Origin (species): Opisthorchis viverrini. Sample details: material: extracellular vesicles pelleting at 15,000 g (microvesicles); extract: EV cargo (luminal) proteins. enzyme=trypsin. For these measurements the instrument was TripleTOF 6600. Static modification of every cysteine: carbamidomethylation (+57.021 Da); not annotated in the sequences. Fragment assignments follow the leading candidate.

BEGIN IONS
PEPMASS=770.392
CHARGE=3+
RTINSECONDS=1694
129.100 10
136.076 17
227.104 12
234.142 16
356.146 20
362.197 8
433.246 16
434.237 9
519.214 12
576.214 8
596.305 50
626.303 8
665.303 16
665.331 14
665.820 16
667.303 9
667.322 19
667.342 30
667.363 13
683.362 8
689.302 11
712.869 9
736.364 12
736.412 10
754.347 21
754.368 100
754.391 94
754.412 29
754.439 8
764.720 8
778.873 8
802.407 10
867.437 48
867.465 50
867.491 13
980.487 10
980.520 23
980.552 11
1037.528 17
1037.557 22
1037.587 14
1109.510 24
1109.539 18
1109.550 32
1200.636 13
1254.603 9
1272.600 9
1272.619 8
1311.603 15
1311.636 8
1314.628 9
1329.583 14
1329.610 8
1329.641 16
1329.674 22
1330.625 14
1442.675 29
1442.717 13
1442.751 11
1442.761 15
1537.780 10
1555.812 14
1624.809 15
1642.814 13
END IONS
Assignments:
234.142  y2
362.197  y3
433.246  y4
596.305  y5
667.342  y6
754.368  y7
867.465  y8
434.237  y8++
980.552  y9
1037.557  y10
1200.636  y11
1329.674  y12
683.362  b6
754.412  b7
980.520  b9
1109.550  b10
1272.619  b11
1329.641  b12
665.331  b12++
1442.717  b13
1555.812  b14
1642.814  b15
736.364  y7-H2O
736.412  b7-H2O
1254.603  b11-H2O
1311.636  b12-H2O
712.869  b13-H2O++
1537.780  b14-H2O
1624.809  b15-H2O
764.720  parent-NH3+++
227.104  internal-PE
356.146  internal-PEE
519.214  internal-PEEY
136.076  immonium Y
Best candidate: KPDLQTAPEEYGLLSAYAQSK
ID confidence: 0.99
Other contenders: none in contention
Intensity explained: 56%
Observed mass: 2308.154 Da
Residues whose order the peaks leave open: K1-T6, P8-E9, S20-K21